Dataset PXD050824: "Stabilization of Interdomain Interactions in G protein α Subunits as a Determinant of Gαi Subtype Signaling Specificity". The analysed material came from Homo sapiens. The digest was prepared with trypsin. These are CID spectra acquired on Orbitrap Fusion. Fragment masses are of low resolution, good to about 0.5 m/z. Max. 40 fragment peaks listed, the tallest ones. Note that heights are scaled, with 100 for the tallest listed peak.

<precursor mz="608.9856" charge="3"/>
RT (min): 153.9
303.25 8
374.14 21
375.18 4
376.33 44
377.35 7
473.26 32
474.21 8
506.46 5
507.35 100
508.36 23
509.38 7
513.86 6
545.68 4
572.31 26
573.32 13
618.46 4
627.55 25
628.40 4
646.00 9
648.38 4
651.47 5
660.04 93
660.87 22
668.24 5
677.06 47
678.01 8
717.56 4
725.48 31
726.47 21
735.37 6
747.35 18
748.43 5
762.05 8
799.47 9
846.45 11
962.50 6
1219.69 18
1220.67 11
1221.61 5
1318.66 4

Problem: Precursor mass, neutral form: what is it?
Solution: 1823.935 Da, calculated as (m/z − 1.00728) × 3.

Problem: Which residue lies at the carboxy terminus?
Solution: K, that is, lysine.

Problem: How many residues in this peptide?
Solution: It contains 13 residues.

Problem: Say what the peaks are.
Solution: {"y1+": 376.33, "y2+": 507.35, "y4+": 735.37, "y6++": 513.86, "y8++": 627.55, "y9++": 677.06, "y11++": 762.05, "b2+": 303.25, "b3+": 374.14, "b4+": 473.26, "b5+": 572.31, "b7+": 799.47, "b8+": 962.50, "b10+": 1219.69, "b11+": 1318.66, "b11++": 660.04, "b12++": 725.48, "y5-NH3+": 846.45, "y8-H2O++": 618.46, "b3+ isotope": 375.18, "y1+ isotope": 377.35, "b4+ isotope": 474.21, "y2+ isotope": 508.36, "b5+ isotope": 573.32, "b10+ isotope": 1220.67}

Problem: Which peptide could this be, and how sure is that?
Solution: [+42.0106]-MEAVVNLYQEVMK[+229.1629] [99%]

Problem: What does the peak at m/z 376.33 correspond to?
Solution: m/z 376.33: y1+, the last residue (K), charge 1+.